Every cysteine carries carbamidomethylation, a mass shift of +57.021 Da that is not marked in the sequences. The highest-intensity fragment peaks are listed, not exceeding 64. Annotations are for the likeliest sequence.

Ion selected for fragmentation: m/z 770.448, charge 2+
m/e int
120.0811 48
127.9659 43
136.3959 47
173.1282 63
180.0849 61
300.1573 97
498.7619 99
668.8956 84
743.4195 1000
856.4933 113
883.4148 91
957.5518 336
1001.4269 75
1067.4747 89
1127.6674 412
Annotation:
mz,ion
743.4195,y7
856.4933,y8
957.5518,y9
1127.6674,y11
300.1573,b3
120.0811,imm F
ID: ALDLGITLPPLGGFR (fairly confident, 90%)
Mods: none; Bonds covered: 5 of 14; Source protein: Peroxiredoxin-5 (LOC113497711, A0A7E5VYL1); Location: 140-154; Species: Trichoplusia ni; Neutral mass: 1538.881 Da

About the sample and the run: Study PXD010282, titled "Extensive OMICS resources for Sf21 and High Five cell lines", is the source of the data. The study covers Spodoptera frugiperda and Trichoplusia ni. Proteins were proteolysed with trypsin. Charge deconvolution was applied to those fragments whose charge was readable.